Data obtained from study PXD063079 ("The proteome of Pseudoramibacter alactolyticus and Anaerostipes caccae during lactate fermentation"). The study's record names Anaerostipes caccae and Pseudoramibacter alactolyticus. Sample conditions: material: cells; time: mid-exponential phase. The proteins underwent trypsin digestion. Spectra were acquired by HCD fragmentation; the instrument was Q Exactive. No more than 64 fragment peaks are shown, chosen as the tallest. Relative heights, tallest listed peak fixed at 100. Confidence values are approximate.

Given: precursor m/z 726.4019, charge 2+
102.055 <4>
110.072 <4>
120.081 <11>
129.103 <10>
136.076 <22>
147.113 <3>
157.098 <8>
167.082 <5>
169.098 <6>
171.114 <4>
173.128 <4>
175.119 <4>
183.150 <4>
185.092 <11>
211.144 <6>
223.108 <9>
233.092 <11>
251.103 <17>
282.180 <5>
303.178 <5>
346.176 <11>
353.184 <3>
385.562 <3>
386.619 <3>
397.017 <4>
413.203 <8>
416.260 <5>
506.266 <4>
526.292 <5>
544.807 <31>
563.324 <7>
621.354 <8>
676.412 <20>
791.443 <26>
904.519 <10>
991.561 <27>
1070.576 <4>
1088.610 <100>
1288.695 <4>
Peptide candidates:
* YSIPSIDLFLAGR, probability 99%
Elemental formula: C68H106N16O19; Calculated mass: 1450.7820 Da; Intensity explained: 82%; Cleavages seen: 10 of 12; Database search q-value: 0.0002; Protein match: HAD hydrolase, family IA, variant 1 (ANACAC_01525, B0MD82); Location: 33-45; Neutral mass: 1450.789 Da; Order not shown by the fragments: Y1-S2, A11-G12
Fragment matches:
mz,ion
1088.61,y10
544.81,y10(2+)
991.56,y9
791.44,y7
136.08,imm Y
676.41,y6
251.10,b2
185.09,int PS
346.18,b3-H2O
120.08,imm F
233.09,b2-H2O
904.52,y8
223.11,a2
413.20,int PSID
157.10,int PS-CO
563.32,y5
211.14,int IP
303.18,y3
167.08,int PS-H2O
416.26,y4
183.15,int IP-CO
175.12,y1